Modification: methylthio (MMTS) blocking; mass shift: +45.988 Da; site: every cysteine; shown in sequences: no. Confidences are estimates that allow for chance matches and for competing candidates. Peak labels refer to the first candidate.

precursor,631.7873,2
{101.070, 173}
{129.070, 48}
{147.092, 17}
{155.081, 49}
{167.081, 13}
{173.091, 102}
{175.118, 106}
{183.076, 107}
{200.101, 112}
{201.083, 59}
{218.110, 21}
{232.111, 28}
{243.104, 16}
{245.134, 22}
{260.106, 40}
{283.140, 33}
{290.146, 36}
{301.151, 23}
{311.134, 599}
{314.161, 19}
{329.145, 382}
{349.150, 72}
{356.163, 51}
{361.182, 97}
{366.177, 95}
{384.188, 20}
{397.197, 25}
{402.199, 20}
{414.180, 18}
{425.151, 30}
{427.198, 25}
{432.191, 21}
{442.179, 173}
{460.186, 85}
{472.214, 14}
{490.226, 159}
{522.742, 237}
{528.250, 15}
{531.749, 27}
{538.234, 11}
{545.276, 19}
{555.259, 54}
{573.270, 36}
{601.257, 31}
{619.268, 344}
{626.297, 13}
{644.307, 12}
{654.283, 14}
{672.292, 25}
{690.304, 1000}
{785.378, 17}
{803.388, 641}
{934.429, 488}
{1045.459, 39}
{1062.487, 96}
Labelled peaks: 175.118 y1 | 290.146 y2 | 361.182 y3 | 490.226 y4 | 619.268 y5 | 690.304 y6 | 803.388 y7 | 402.199 y7 2+ | 934.429 y8 | 1062.487 y9 | 531.749 y9 2+ | 329.145 b3 | 460.186 b4 | 573.270 b5 | 644.307 b6 | 472.214 y4-H2O | 601.257 y5-H2O | 672.292 y6-H2O | 785.378 y7-H2O | 1045.459 y9-NH3 | 522.742 y9-H2O 2+ | 183.076 b2-H2O | 311.134 b3-H2O | 442.179 b4-H2O | 555.259 b5-H2O | 626.297 b6-H2O | 173.091 a2 | 301.151 a3 | 432.191 a4 | 545.276 a5 | 200.101 int(AQ) | 232.111 int(QM-CO) | 245.134 int(ML) | 260.106 int(QM) | 101.070 imm(Q)
Hits: {"EAQMLAEEADR": "99%"}
PTMs: none; Precursor mass error: -0.6 ppm; Explained intensity: 89%; Bond coverage: 9 of 10; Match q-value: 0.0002

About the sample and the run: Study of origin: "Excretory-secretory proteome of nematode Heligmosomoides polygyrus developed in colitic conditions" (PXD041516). Sample species: Heligmosomoides polygyrus bakeri. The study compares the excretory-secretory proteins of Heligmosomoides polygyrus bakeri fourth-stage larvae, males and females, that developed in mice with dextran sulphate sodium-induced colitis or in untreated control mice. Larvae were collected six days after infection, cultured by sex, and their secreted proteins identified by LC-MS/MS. The sample: material: excretory-secretory products; time: L4 stage (6 days post infection). The sample was digested using trypsin. Mass spectrometer: LTQ Orbitrap Elite.